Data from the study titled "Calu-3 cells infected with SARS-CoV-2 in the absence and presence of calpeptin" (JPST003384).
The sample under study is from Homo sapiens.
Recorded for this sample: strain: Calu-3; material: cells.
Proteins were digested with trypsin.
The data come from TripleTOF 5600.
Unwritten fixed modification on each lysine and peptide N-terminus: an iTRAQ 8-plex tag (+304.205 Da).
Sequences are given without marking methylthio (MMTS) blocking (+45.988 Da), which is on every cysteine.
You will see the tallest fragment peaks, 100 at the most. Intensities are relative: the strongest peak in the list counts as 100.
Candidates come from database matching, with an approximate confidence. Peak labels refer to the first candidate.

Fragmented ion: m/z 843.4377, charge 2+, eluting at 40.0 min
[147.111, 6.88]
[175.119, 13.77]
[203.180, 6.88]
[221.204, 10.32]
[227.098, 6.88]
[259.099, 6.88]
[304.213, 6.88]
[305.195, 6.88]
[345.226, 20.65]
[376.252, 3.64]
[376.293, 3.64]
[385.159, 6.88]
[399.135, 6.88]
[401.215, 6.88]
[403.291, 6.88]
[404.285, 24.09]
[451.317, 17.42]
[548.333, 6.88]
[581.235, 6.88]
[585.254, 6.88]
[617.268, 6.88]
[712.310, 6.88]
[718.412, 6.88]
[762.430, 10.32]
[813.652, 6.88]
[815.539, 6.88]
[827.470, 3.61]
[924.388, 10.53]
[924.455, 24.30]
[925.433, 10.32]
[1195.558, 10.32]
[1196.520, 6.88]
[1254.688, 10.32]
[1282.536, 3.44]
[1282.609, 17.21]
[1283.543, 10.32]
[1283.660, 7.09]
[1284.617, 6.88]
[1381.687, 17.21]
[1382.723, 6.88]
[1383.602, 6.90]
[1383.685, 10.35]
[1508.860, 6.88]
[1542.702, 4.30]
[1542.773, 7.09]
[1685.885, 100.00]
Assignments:
| m/z | ion |
|---|---|
| 175.119 | y1 |
| 345.226 | y3 |
| 376.293 | a1 |
| 404.285 | b1 |
| 548.333 | b3 |
| 762.430 | b5 |
| 924.455 | y8 |
| 1195.558 | y11 |
| 1282.609 | y12 |
Possible peptides: {"VSGVDGYETEGIR": 0.99}
PTMs: only the fixed ones; Calculated mass: 1684.8575 Da; Error: +2.0 ppm; Explained intensity: 26%; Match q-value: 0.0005; Measured neutral mass: 1684.861 Da; Residues whose order the peaks leave open: V4-D5, G6-E10, G11-I12